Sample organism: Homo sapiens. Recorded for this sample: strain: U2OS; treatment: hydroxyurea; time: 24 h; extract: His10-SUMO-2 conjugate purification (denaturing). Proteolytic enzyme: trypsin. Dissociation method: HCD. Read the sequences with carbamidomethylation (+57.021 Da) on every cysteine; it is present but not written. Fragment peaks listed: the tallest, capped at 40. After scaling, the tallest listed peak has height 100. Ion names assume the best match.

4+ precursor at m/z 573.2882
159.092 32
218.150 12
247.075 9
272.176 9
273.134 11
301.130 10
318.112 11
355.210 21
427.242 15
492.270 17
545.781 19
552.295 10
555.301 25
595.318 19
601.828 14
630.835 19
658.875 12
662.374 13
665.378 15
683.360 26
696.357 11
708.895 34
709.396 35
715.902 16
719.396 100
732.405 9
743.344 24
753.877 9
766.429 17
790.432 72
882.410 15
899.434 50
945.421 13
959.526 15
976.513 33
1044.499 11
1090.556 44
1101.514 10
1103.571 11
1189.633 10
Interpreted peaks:
218.15	y(2)
355.21	y(3)
492.27	y(4)
662.37	y(6)
719.40	y(7)
790.43	y(8)
976.51	y(9)
1090.56	y(10)
545.78	y(10)^2+
1189.63	y(11)
595.32	y(11)^2+
630.84	y(12)^2+
696.36	y(13)^2+
427.24	b(3)
555.30	b(4)
683.36	b(5)
899.43	b(7)
1101.51	b(9)
882.41	b(7)-NH3
247.08	int DM
273.13	int NW-CO
301.13	int NW
318.11	int DMA
159.09	imm(W)
Sequences that fit:
#1 [Carbamyl]-LNRQQTDMAVNWAGGLHHAK (prob. 0.99)
Backbone bonds with an ion: 14 of 19
Protein match: Histone deacetylase 2 (HDAC2, Q92769)
Position in protein: 125-144
Species: Homo sapiens
Measured neutral mass: 2289.124 Da